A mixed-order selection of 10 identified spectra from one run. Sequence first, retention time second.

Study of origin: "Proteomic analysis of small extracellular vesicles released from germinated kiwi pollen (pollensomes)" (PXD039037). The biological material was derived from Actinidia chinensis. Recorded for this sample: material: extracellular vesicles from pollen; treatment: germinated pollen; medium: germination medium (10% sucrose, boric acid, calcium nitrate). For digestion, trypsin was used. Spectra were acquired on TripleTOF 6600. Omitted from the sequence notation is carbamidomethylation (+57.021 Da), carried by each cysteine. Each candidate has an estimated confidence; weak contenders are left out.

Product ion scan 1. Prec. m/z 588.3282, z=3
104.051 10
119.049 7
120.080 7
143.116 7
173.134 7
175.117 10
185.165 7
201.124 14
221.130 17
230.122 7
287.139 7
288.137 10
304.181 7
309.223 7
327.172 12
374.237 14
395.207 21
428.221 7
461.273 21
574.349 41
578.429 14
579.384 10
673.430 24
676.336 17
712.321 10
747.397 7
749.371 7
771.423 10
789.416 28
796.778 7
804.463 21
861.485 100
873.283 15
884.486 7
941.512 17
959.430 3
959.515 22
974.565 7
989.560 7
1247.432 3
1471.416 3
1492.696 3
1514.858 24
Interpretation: TFTPTQILGMVLSNLK (confident)
Fragment annotation:
m/z 861.485: y_8
m/z 574.349: y_5
m/z 789.416: b_7
m/z 673.430: y_6
m/z 1514.858: y_14
m/z 959.515: b_9
m/z 461.273: y_4
m/z 804.463: y_7
m/z 221.130: a_2
m/z 676.336: b_6
m/z 941.512: b_9-H2O
m/z 201.124: LS internal
m/z 374.237: y_3
m/z 104.051: M immonium
m/z 288.137: GMV internal
m/z 120.080: F immonium
m/z 884.486: b_8-H2O
m/z 974.565: y_9
Retention time: 46.0 min

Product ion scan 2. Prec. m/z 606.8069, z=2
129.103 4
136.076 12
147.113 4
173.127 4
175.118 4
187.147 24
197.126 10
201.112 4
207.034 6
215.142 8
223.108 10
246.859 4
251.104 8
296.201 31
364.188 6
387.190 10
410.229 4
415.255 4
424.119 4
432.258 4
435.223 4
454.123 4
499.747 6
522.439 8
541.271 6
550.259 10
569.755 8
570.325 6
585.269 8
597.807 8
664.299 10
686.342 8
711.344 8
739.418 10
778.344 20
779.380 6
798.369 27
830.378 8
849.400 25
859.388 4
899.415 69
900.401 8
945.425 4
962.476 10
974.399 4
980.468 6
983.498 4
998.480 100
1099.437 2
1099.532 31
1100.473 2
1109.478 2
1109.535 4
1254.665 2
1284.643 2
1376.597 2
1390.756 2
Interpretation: ITVTSDNTFSK (confident)
Fragment annotation:
m/z 998.480: y_9
m/z 899.415: y_8
m/z 296.201: b_3-H2O
m/z 1099.532: y_10
m/z 798.369: y_7
m/z 187.147: a_2
m/z 197.126: b_2-H2O
m/z 550.259: y_10²⁺
m/z 215.142: b_2
m/z 597.807: precursor-H2O²⁺
m/z 711.344: y_6
m/z 364.188: y_3-NH3
m/z 499.747: y_9²⁺
m/z 541.271: y_10-H2O²⁺
m/z 980.468: y_9-H2O
m/z 129.103: y_1-H2O
m/z 147.113: y_1
m/z 415.255: b_4
Retention time: 22.4 min

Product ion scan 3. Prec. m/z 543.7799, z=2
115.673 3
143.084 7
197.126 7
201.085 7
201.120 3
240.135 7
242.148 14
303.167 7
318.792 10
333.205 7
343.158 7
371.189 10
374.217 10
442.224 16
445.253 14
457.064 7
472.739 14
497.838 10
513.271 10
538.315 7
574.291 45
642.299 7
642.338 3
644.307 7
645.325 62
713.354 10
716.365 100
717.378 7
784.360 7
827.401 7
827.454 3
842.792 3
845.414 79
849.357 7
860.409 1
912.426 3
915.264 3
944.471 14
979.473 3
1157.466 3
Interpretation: AAVEAAEAAQR (confident)
Fragment annotation:
m/z 716.365: y_7
m/z 845.414: y_8
m/z 645.325: y_6
m/z 574.291: y_5
m/z 442.224: b_5
m/z 242.148: b_3
m/z 445.253: y_4
m/z 472.739: y_9²⁺
m/z 944.471: y_9
m/z 371.189: b_4
m/z 374.217: y_3
m/z 513.271: b_6
m/z 713.354: b_8
m/z 143.084: b_2
m/z 201.085: EA internal
m/z 343.158: AAEA internal
m/z 642.299: b_7
m/z 827.401: y_8-H2O
m/z 912.426: b_10
Retention time: 16.1 min

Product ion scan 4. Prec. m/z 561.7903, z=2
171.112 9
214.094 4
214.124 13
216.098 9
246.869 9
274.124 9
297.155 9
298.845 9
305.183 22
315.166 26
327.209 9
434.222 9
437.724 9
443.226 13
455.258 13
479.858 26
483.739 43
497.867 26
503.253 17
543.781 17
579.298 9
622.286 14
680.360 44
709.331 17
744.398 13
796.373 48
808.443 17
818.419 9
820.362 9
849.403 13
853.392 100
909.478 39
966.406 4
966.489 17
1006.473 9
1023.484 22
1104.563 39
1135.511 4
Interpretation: VGLGSSTSETGK (fairly confident)
Fragment annotation:
m/z 853.392: y_9
m/z 796.373: y_8
m/z 483.739: y_10²⁺
m/z 315.166: GLGS internal
m/z 1023.484: y_11
m/z 305.183: y_3
m/z 503.253: y_5-H2O
m/z 709.331: y_7
m/z 966.489: y_10
m/z 171.112: GL internal
m/z 327.209: b_4
m/z 434.222: y_4
m/z 1006.473: y_11-NH3
Retention time: 16.8 min

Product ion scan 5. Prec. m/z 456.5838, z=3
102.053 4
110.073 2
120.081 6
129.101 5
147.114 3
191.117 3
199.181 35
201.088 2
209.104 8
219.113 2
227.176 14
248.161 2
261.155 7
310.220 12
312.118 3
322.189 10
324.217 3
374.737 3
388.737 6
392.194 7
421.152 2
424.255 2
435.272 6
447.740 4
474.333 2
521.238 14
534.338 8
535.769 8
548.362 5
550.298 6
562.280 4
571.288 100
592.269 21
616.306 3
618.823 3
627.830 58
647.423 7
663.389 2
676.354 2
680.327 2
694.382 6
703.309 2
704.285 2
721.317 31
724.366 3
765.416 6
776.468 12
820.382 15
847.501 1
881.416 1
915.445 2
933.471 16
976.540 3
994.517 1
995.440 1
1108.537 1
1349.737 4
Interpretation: LLAHLVEAEMNK (confident)
Fragment annotation:
m/z 571.288: y_10²⁺
m/z 627.830: y_11²⁺
m/z 199.181: a_2
m/z 721.317: y_6
m/z 592.269: y_5
m/z 933.471: y_8
m/z 820.382: y_7
m/z 227.176: b_2
m/z 521.238: y_4
m/z 776.468: b_7
m/z 322.189: LAH internal
m/z 209.104: AH internal
m/z 535.769: y_9²⁺
m/z 261.155: y_2
m/z 392.194: y_3
m/z 647.423: b_6
m/z 388.737: b_7²⁺
m/z 435.272: b_4
m/z 548.362: b_5
m/z 129.101: y_1-H2O
m/z 562.280: y_10-H2O²⁺
m/z 618.823: y_11-H2O²⁺
m/z 147.114: y_1
m/z 324.217: b_6²⁺
m/z 976.540: b_9
m/z 110.073: H immonium
m/z 201.088: EA internal
m/z 424.255: b_8²⁺
m/z 703.309: y_6-H2O
m/z 704.285: y_6-NH3
m/z 847.501: b_8
Retention time: 28.8 min

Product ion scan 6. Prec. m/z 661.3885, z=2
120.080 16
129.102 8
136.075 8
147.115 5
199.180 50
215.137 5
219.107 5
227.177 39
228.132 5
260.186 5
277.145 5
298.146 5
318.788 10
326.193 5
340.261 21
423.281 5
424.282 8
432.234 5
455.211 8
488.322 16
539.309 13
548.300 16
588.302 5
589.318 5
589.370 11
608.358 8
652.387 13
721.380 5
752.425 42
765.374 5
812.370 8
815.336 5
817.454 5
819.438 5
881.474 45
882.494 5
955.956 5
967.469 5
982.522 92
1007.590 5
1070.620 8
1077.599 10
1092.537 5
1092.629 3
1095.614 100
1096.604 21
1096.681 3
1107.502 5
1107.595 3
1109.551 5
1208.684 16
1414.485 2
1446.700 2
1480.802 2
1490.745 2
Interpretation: ILLTEYTSILR (confident)
Fragment annotation:
m/z 1095.614: y_9
m/z 982.522: y_8
m/z 199.180: a_2
m/z 881.474: y_7
m/z 752.425: y_6
m/z 227.177: b_2
m/z 340.261: b_3
m/z 548.300: y_9²⁺
m/z 488.322: y_4
m/z 1208.684: y_10
m/z 539.309: y_9-H2O²⁺
m/z 652.387: precursor-H2O²⁺
m/z 589.370: y_5
m/z 1077.599: y_9-H2O
m/z 136.075: Y immonium
m/z 432.234: y_7-H2O²⁺
Retention time: 39.5 min

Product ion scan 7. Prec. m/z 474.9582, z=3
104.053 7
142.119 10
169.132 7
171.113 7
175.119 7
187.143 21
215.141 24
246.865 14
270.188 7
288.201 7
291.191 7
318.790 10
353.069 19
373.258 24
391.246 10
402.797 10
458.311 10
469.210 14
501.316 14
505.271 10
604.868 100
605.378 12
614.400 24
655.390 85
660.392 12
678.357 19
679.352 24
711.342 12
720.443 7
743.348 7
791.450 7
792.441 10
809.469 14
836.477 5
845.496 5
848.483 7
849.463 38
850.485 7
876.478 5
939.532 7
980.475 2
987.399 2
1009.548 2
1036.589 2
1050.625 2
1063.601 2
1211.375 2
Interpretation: ITLRPPMLQVVR (confident)
Fragment annotation:
m/z 604.868: y_10²⁺
m/z 655.390: y_11²⁺
m/z 614.400: y_5
m/z 215.141: b_2
m/z 373.258: y_3
m/z 187.143: a_2
m/z 501.316: y_4
m/z 809.469: b_7
m/z 792.441: b_7-NH3
m/z 104.053: M immonium
m/z 175.119: y_1
m/z 291.191: b_5²⁺
m/z 791.450: b_7-H2O
m/z 939.532: y_8
m/z 1050.625: b_9
Retention time: 33.5 min

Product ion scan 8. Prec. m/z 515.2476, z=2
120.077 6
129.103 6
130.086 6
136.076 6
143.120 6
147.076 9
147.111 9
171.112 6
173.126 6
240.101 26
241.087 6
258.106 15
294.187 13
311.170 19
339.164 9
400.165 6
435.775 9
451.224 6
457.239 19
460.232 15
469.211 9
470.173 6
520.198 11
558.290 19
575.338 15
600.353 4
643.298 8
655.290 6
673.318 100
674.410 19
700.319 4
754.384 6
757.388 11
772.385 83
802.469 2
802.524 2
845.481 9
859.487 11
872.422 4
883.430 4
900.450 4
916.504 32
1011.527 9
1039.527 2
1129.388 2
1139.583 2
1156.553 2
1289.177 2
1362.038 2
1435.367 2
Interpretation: EQVDTYFK (confident)
Fragment annotation:
m/z 673.318: y_5
m/z 772.385: y_6
m/z 240.101: b_2-H2O
m/z 457.239: y_3
m/z 558.290: y_4
m/z 258.106: b_2
m/z 294.187: y_2
m/z 147.111: y_1
m/z 339.164: b_3-H2O
m/z 129.103: y_1-H2O
m/z 130.086: y_1-NH3
m/z 136.076: Y immonium
m/z 754.384: y_6-H2O
m/z 883.430: y_7-NH3
m/z 900.450: y_7
Looks chimeric with: IGGQVLDVTK (2+, m/z 515.30): b_2 171.112, y_5 575.338, y_6 674.410, y_7 802.469, y_8 859.487, y_9 916.504
Retention time: 25.0 min

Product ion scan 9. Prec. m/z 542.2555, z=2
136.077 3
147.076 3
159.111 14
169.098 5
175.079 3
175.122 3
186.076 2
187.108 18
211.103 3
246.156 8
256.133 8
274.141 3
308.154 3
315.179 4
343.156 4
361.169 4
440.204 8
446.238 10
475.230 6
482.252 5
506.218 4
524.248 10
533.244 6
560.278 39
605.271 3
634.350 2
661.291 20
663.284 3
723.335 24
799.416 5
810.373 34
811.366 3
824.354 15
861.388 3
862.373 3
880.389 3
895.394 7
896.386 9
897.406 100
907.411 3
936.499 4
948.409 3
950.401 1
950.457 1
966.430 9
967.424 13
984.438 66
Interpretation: VSSSYNAEAR (confident)
Fragment annotation:
m/z 897.406: y_8
m/z 984.438: y_9
m/z 560.278: y_5
m/z 810.373: y_7
m/z 723.335: y_6
m/z 187.108: b_2
m/z 159.111: a_2
m/z 446.238: y_4
m/z 966.430: y_9-H2O
m/z 440.204: y_8-H2O²⁺
m/z 246.156: y_2
m/z 256.133: b_3-H2O
m/z 533.244: precursor-H2O²⁺
m/z 169.098: b_2-H2O
m/z 343.156: b_4-H2O
m/z 361.169: b_4
m/z 506.218: b_5-H2O
m/z 175.122: y_1
m/z 136.077: Y immonium
m/z 274.141: b_3
m/z 880.389: y_8-NH3
Retention time: 14.5 min

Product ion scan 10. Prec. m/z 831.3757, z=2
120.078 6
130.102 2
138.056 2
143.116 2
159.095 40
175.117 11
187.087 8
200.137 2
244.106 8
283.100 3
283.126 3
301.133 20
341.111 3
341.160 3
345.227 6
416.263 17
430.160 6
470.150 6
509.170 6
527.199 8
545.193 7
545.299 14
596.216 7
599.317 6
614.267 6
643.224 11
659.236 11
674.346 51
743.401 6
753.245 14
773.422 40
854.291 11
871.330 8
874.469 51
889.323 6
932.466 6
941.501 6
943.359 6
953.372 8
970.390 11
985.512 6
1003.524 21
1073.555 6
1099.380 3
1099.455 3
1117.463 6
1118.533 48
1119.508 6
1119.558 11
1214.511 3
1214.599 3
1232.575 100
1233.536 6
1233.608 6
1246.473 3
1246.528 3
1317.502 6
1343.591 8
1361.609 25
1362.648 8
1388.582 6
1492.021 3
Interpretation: GGWENDETVEEAAVR (confident)
Fragment annotation:
m/z 1232.575: y_11
m/z 674.346: y_6
m/z 874.469: y_8
m/z 1118.533: y_10
m/z 773.422: y_7
m/z 1361.609: y_12
m/z 1003.524: y_9
m/z 301.133: b_3
m/z 416.263: y_4
m/z 545.299: y_5
m/z 175.117: y_1
m/z 659.236: b_6
m/z 970.390: b_9-H2O
m/z 244.106: GW internal
m/z 527.199: b_5-NH3
m/z 871.330: b_8-H2O
m/z 1343.591: y_12-H2O
m/z 345.227: y_3
m/z 889.323: b_8
m/z 985.512: y_9-H2O
m/z 1117.463: b_10
m/z 1317.502: b_12
m/z 1388.582: b_13
m/z 1246.473: b_11
Retention time: 27.2 min